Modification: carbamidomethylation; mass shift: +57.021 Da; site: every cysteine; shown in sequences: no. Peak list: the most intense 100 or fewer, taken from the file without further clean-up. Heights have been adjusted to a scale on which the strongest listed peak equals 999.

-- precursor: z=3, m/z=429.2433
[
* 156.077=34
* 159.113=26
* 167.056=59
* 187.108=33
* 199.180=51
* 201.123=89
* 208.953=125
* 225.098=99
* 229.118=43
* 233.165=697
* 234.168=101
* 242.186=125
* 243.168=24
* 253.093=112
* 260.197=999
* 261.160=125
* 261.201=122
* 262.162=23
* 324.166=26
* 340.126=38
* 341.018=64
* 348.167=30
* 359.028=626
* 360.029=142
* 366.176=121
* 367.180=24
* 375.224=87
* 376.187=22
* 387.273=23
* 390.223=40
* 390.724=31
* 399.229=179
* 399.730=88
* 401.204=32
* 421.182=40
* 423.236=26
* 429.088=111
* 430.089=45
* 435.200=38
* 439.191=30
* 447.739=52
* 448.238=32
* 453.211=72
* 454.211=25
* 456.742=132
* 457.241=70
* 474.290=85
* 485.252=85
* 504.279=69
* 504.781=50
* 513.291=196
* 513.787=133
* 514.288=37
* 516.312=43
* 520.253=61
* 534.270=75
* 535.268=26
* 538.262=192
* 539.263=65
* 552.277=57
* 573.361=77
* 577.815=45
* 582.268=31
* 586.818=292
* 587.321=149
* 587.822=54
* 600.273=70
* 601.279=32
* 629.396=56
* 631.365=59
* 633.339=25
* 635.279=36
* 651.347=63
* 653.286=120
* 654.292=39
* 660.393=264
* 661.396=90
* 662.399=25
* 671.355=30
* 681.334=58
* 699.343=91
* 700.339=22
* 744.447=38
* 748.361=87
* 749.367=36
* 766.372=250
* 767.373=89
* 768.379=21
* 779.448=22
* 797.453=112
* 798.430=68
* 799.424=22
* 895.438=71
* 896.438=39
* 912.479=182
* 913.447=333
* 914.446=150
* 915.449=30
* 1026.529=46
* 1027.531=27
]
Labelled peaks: 260.197 y2 +LK, 375.224 y3 +D, 474.290 y4 +V, 573.361 y5 +V, 660.393 y6 +S, 797.453 y7 +H, 399.229 y7^2, 912.479 y8 +D, 456.742 y8^2, 586.818 y10^2 +FL, 261.160 b2 +LF, 1026.529 b9, 242.186 y2-18, 243.168 y2-17, 779.448 y7-18, 390.223 y7-18^2, 447.739 y8-18^2, 504.279 y9-18^2, 577.815 y10-18^2, 233.165 a2, 423.236 prec-18^3, 159.113 int SV-28, 187.108 int SV, 201.123 int LD-28, 225.098 int HS, 229.118 int LD, 253.093 int DH, 324.166 int HSV, 340.126 int DHS, 366.176 int LDH, 376.187 int FLD, 401.204 int SVVD, 439.191 int DHSV, 453.211 int LDHS, 234.168 a2 iso1, 261.201 y2 iso1, 262.162 b2 iso1, 367.180 int LDH iso1, 390.724 y7-18^2 iso1, 399.730 y7^2 iso1, 448.238 y8-18^2 iso1, 454.211 int LDHS iso1, 457.241 y8^2 iso1, 504.781 y9-18^2 iso1, 587.321 y10^2 iso1, 587.822 y10^2 iso2, 661.396 y6 iso1, 662.399 y6 iso2, 1027.531 b9 iso1
Interpretation: LFLDHSVVDLK - 0.99
Formula: C60H96N14O17; Theoretical neutral mass: 1284.7078 Da; Precursor mass error: +0.2 ppm; Explained intensity: 55%; Backbone bonds with an ion: 9 of 10; Species: Aquifex aeolicus; Neutral mass: 1284.708 Da; Residues whose order the peaks leave open: L10-K11

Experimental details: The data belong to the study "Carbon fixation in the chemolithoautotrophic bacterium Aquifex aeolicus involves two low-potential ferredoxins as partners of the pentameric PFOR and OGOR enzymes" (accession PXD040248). Sample source (organism): Aquifex aeolicus. enzyme=trypsin. MS instrument: Q Exactive | fragmentation: HCD.